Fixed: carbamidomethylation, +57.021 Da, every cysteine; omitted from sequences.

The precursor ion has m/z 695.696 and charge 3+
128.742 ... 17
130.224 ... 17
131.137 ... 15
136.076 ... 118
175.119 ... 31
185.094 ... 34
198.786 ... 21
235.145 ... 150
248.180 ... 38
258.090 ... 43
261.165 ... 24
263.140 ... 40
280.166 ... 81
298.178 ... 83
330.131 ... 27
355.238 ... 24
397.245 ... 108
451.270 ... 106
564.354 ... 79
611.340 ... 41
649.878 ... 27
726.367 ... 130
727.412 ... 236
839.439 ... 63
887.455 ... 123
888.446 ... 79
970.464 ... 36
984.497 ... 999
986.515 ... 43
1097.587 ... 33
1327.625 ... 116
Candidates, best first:
1. YVPSLVVDDLPCYILYR, probability 99%
Calculated monoisotopic mass: 2084.0652 Da
Backbone bonds with an ion: 9 of 16
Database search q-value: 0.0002
Source protein: Twinfilin (LOC113495027, A0A7E5VM58)
Protein positions: 56-72
Species: Trichoplusia ni
Precursor neutral mass: 2084.066 Da
Explained peaks:
128.742 ... 17 (?)
130.224 ... 17 (?)
131.137 ... 15 (?)
136.076 ... 118 (immonium Y)
175.119 ... 31 (y(1))
185.094 ... 34 (PS internal)
198.786 ... 21 (?)
235.145 ... 150 (a(2))
248.180 ... 38 (?)
258.090 ... 43 (PC internal)
261.165 ... 24 (?)
263.140 ... 40 (b(2))
280.166 ... 81 (PSL-H2O internal)
298.178 ... 83 (PSL internal)
330.131 ... 27 (VDD internal)
355.238 ... 24 (?)
397.245 ... 108 (VPSL internal)
451.270 ... 106 (y(3))
564.354 ... 79 (y(4))
611.340 ... 41 (PSLVVD internal)
649.878 ... 27 (?)
726.367 ... 130 (?)
727.412 ... 236 (y(5))
839.439 ... 63 (?)
887.455 ... 123 (y(6))
888.446 ... 79 (?)
970.464 ... 36 (?)
984.497 ... 999 (y(7))
986.515 ... 43 (?)
1097.587 ... 33 (y(8))
1327.625 ... 116 (y(10))

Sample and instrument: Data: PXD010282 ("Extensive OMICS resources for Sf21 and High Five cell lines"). Species in the dataset: Spodoptera frugiperda and Trichoplusia ni. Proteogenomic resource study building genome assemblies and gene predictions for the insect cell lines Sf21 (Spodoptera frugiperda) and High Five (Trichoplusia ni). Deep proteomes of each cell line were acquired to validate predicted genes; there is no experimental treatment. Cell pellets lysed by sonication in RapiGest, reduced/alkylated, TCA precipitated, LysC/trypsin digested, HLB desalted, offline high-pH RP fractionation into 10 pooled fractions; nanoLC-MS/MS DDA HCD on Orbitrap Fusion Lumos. Experimental condition: strain: High Five; material: cells; extract: tryptic peptides, high pH reversed-phase prefractionated; method: MaxQuant Andromeda peak list, HCD FTMS. The peptides result from digestion with trypsin. Where isotope peaks gave a fragment's charge, it was converted to its singly charged m/z.